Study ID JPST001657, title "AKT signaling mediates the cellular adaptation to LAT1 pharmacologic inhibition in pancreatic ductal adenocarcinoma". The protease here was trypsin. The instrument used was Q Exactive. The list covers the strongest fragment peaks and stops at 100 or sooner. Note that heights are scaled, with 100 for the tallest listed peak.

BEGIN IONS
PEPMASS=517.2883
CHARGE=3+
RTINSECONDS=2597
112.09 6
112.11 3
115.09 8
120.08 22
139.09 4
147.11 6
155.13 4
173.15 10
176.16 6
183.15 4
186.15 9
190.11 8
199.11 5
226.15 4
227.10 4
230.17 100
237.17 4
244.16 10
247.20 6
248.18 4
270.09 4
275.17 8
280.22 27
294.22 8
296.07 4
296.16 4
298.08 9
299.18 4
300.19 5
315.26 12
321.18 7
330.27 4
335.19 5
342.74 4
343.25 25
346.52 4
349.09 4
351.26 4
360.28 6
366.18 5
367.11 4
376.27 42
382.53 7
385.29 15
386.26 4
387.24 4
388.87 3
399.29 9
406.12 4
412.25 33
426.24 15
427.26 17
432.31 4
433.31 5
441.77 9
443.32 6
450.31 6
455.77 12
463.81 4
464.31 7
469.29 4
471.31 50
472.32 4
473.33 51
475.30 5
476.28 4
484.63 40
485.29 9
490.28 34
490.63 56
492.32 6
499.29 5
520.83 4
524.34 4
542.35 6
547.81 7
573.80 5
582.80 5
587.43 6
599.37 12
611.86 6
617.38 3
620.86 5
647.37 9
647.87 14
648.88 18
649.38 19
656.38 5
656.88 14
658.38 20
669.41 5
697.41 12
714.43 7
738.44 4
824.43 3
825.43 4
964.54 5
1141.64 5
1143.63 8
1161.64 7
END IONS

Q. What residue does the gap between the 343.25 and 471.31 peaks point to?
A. They sit 128.06 apart, and that matches glutamine (Q) (residue mass 128.06).

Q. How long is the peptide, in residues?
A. Residue count: 9.

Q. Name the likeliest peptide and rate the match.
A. [TMT6plex]-LQPERGS[Phospho]PK[TMT6plex]
Probability correct: 99%

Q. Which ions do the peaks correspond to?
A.
112.09 → immonium R-NH3
230.17 → tag ion
237.17 → y(2)++
300.19 → y(4)-H3PO4++
315.26 → a(1)
343.25 → b(1)
376.27 → y(1)
427.26 → b(5)++
443.32 → a(2)
455.77 → b(6)++
471.31 → b(2)
473.33 → y(2)
484.63 → p-H3PO4+++
490.28 → b(7)-H3PO4++
542.35 → y(3)-H3PO4
599.37 → y(4)-H3PO4
669.41 → a(4)
697.41 → b(4)

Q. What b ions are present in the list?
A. b1, b2, b4, b5 and b6.